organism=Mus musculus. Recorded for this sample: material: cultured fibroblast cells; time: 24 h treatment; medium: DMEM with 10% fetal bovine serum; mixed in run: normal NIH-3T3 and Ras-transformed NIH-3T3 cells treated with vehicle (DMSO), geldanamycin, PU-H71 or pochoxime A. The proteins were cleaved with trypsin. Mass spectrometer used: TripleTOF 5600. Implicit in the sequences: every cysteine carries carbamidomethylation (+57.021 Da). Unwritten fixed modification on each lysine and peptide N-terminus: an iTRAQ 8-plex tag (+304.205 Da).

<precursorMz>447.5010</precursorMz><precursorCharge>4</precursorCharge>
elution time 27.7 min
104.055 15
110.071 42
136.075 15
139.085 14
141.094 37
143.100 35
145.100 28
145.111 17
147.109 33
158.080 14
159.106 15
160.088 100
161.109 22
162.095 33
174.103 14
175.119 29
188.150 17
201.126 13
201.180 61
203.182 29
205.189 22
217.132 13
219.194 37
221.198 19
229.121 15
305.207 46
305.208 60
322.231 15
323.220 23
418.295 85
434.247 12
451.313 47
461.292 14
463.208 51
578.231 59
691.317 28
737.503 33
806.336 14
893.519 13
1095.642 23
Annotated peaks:
175.119 → y1 +R
463.208 → y3 +QC
578.231 → y4 +D
691.317 → y5 +L
806.336 → y6 +D
418.295 → b1 +I
104.055 → immonium M
Top candidate: IMKDLDQCR (probable)
Modified residues: only the fixed ones; Elemental formula: C61[13C]14H131N21[15N]2O22S2; Error: +3.2 ppm; Explained intensity: 23%; Bond coverage: 6 of 8; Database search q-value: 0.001; Protein: Protein S100-A10 (S100a10, P08207); Taxon: Mus musculus; Residues whose order the peaks leave open: M2-K3, Q7-C8